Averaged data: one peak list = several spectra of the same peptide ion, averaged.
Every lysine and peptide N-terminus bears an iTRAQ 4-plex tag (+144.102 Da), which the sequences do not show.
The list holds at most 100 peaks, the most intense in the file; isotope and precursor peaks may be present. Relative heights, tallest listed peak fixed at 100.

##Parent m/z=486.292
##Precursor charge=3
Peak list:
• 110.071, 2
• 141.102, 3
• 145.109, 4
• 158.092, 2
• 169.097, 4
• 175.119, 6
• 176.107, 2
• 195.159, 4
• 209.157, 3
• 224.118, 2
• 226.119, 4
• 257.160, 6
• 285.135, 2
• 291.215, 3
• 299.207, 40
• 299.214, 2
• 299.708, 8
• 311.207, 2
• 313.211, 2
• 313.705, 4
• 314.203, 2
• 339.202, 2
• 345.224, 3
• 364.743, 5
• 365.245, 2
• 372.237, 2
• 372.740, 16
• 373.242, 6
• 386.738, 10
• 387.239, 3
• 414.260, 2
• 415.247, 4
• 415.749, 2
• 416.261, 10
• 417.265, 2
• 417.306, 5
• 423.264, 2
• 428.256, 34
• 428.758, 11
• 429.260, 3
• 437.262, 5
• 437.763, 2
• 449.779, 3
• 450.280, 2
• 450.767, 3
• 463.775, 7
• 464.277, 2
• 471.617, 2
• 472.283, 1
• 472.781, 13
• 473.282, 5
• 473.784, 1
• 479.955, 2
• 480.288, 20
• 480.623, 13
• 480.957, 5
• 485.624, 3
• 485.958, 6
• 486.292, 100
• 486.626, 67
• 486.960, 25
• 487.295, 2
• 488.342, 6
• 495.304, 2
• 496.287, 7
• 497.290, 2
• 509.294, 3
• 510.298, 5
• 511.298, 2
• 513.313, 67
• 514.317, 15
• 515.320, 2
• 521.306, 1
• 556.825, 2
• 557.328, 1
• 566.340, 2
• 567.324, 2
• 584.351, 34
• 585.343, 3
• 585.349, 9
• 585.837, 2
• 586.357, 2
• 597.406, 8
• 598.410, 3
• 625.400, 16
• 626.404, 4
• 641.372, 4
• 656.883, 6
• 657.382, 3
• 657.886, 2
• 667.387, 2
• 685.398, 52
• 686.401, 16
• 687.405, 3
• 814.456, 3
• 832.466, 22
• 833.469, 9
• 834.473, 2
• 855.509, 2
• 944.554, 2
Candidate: KAHFTAPAGLR, probability 0.99
Modifications: only the fixed ones | Molecular formula: C61[13C]6H109N19[15N]2O15 | Theoretical neutral mass: 1455.8554 Da | Backbone bonds with an ion: 9 of 10 | Stretches of unproven order: G9-L10
Assigned peaks:
imm. H: 110.071
internal AP-CO: 141.102
cleaved tag: 145.109
y1-NH3+: 158.092
internal AP: 169.097
y1+: 175.119
b1++: 209.157
internal PAG: 226.119
y5++: 257.160
internal HF: 285.135
internal PAGL: 339.202
y3+: 345.224
b4++: 386.738
b4++ isotope: 387.239
y4+: 416.261
y4+ isotope: 417.265
b1+: 417.306
b5-H2O++: 428.256
b5-H2O++ isotope: 428.758
b5-H2O++ 2nd isotope: 429.260
b5++: 437.262
b5++ isotope: 437.763
b6-H2O++: 463.775
b6-H2O++ isotope: 464.277
b6++: 472.781
b6++ isotope: 473.282
b6++ 2nd isotope: 473.784
precursor-H2O+++: 480.288
precursor-H2O+++ isotope: 480.623
precursor-H2O+++ 2nd isotope: 480.957
precursor+++: 486.292
precursor+++ isotope: 486.626
precursor+++ 2nd isotope: 486.960
precursor+++ 3rd isotope: 487.295
b2+: 488.342
y5-NH3+: 496.287
y5-NH3+ isotope: 497.290
y5+: 513.313
y5+ isotope: 514.317
y5+ 2nd isotope: 515.320
b7++: 521.306
b8++: 556.825
b8++ isotope: 557.328
y6-NH3+: 567.324
y6+: 584.351
y6+ isotope: 585.349
y6+ 2nd isotope: 586.357
a3+: 597.406
a3+ isotope: 598.410
b3+: 625.400
b3+ isotope: 626.404
y7-H2O+: 667.387
y7+: 685.398
y7+ isotope: 686.401
y7+ 2nd isotope: 687.405
y8-H2O+: 814.456
y8+: 832.466
y8+ isotope: 833.469
y8+ 2nd isotope: 834.473
b5-H2O+: 855.509
b6+: 944.554

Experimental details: The sample comes from Plasmodium falciparum. Method used for fragmentation: HCD.